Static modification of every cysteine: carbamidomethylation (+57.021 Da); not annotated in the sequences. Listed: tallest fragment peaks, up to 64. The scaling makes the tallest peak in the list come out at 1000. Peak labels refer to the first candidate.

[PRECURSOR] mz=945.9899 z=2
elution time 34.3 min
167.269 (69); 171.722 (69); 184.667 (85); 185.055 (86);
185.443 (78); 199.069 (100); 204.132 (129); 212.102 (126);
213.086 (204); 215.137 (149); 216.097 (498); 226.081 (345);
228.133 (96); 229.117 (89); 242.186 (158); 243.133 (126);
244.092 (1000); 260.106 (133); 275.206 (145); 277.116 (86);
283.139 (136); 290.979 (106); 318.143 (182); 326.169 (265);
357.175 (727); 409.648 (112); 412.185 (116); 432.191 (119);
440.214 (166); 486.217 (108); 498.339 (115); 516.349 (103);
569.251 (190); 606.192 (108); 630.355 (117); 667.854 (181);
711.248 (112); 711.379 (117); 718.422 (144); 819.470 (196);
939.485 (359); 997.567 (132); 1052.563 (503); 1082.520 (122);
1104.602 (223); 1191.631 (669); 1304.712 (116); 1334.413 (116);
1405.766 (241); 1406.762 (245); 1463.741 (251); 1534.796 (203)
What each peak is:
275.206 y2
516.349 y4
718.422 y6
819.470 y7
1104.602 y10
1191.631 y11
1304.712 y12
1405.766 y13
1534.796 y14
244.092 b2
357.175 b3
486.217 b4
498.339 y4-H2O
630.355 y5-NH3
226.081 b2-H2O
569.251 b5-H2O
216.097 a2
215.137 int TI
229.117 int EV
242.186 int IK
243.133 int EI
260.106 int MQ
432.191 int TAMQ
1406.762 y13 isotope
Peptide matches:
#1 NEIETISGEVTAMQIKK - secure, 99%
PTMs: none; Precursor mass error: -6.1 ppm; Bonds covered: 10 of 16; From protein: Uncharacterized protein (Fjoh_0504, A5FMM2)

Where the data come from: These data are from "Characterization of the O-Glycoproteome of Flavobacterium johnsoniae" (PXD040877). The sample was prepared from Flavobacterium johnsoniae UW101. Sample details: strain: UW101; material: soluble fraction; extract: SDS-PAGE gel bands, trypsin digest. Proteolysis: trypsin. Run on Orbitrap Fusion Lumos.